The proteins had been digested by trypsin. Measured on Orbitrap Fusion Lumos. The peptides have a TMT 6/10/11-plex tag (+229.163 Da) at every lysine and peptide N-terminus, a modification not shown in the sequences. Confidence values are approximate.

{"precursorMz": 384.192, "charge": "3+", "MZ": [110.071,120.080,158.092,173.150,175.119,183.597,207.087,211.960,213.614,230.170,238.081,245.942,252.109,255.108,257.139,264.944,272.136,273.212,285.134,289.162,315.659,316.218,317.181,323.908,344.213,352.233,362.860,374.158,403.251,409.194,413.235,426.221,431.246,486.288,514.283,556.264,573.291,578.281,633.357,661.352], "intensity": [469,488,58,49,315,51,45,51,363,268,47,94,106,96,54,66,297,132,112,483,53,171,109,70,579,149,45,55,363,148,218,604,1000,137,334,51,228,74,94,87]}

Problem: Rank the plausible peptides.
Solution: NSM(+15.99)FHNR, 99%

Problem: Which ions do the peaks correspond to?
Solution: 110.071 -> Imm-H, 120.080 -> Imm-F, 158.092 -> y(1)-17, 175.119 -> y(1), 213.614 -> y(3)(2+), 230.170 -> cleaved tag, 252.109 -> internal HN, 257.139 -> internal FH-28, 272.136 -> y(2)-17, 285.134 -> internal FH, 289.162 -> y(2), 316.218 -> a(1), 344.213 -> b(1), 362.860 -> parent-64(3+), 403.251 -> a(2), 409.194 -> y(3)-17, 413.235 -> b(2)-18, 426.221 -> y(3), 431.246 -> b(2), 514.283 -> b(3)-64, 556.264 -> y(4)-17, 573.291 -> y(4), 578.281 -> b(3), 661.352 -> b(4)-64

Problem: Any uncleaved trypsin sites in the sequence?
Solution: There are none.

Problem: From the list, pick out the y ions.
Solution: y1, y2, y3 and y4.

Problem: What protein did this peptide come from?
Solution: type I protein arginine methyltransferase (PRMT1, A0A8C0LXV1), residues 78 to 84.